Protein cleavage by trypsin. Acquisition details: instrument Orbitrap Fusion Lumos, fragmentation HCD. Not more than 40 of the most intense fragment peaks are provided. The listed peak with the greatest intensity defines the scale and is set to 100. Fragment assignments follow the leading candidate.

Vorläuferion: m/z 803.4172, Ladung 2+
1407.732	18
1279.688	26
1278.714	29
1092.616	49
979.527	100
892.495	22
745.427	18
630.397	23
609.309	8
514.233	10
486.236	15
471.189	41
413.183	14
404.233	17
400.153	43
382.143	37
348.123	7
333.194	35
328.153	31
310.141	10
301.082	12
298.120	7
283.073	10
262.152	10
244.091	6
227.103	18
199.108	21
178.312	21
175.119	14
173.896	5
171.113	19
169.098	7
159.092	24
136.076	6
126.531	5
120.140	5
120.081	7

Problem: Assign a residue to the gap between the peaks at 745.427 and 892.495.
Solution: They sit 147.068 apart, and that matches phenylalanine (F) (residue mass 147.068).

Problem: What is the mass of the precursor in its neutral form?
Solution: 1604.820 Da, calculated as (m/z − 1.00728) × 2.

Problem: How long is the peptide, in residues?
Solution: The peptide is 14 residues long.

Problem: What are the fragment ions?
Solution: 175.12 y1 +R, 630.40 y6, 745.43 y7 +D, 892.50 y8 +F, 979.53 y9 +S, 1092.62 y10 +L, 1407.73 y12 +EW, 199.11 b2 +TP, 328.15 b3 +E, 514.23 b4 +W, 310.14 b3-H2O, 609.31 b5-H2O, 171.11 a2, 486.24 a4, 227.10 internal-PE, 413.18 internal-PEW, 120.08 immonium F, 159.09 immonium W

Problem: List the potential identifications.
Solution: {"TPEWLSFDVTGVVR": "99%"}